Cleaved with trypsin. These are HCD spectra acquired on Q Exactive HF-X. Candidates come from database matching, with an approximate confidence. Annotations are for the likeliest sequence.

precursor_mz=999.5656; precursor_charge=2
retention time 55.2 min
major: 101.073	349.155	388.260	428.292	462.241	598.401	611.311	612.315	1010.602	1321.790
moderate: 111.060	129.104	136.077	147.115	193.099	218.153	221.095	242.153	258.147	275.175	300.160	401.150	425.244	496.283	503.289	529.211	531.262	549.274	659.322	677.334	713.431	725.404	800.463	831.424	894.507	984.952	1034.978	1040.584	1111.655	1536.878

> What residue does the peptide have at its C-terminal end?
Lysine (K)

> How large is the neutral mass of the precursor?
Multiplying (m/z − 1.00728) by 2 gives a neutral mass of 1997.117 Da.

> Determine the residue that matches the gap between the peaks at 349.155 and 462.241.
The gap comes to 113.086. The residue that fits is leucine or isoleucine (L/I), residue mass 113.084.

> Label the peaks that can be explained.
- immonium Q, 101.073
- y1-H2O, 129.104
- immonium Y, 136.077
- y1, 147.115
- a2, 193.099
- y2, 218.153
- b2, 221.095
- int. QL, 242.153
- b3, 349.155
- y4, 428.292
- b4, 462.241
- b5-H2O, 531.262
- b5, 549.274
- y6, 598.401
- b6-H2O, 659.322
- b6, 677.334
- y7, 713.431
- y8, 800.463
- y10, 1010.602
- y11, 1111.655
- y13, 1321.790
- y15, 1536.878

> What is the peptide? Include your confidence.
GYQLSQPITPISN(deam)GIPLAK
How sure: confident

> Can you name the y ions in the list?
y1, y2, y4, y6, y7, y8, y10, y11, y13 and y15.

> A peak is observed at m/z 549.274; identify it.
m/z 549.274 represents b5, namely the first 5 residues (GYQLS), charge 1+.

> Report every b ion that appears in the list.
b2, b3, b4, b5 and b6.

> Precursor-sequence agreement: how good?
Calc. m/z 999.5489, error +16.7 ppm.